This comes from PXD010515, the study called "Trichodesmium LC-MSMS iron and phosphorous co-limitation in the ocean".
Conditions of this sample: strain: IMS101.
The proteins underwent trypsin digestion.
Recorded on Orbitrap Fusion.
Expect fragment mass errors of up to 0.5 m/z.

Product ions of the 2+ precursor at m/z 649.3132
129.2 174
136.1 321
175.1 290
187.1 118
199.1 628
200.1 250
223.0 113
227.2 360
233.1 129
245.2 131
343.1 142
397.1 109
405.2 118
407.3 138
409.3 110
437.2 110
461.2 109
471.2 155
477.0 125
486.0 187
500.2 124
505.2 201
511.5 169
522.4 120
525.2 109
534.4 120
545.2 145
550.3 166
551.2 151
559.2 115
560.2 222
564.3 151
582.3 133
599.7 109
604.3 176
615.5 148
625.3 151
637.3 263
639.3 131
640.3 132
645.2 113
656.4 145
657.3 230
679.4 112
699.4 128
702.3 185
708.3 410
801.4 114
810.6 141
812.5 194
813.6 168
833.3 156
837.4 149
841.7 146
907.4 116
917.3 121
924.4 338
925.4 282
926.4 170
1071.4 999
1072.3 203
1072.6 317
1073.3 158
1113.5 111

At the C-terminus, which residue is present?
R = arginine.

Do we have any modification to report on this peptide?
Yes. Modification list: carbamidomethylation on C10.

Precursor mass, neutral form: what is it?
By the relation M = (m/z − 1.00728) × 2, M is 1296.612 Da.

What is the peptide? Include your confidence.
LIFSEASQSC[Carbamidomethyl]R, confident

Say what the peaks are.
175.1 y1
550.3 y4
637.3 y5
708.3 y6
837.4 y7
924.4 y8
1071.4 y9
227.2 b2
461.2 b4
405.2 y3-17
907.4 y8-17
199.1 a2
640.3 parent-18^2
1072.3 y9 M+1

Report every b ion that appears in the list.
b2 and b4.

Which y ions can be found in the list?
y1, y4, y5, y6, y7, y8 and y9.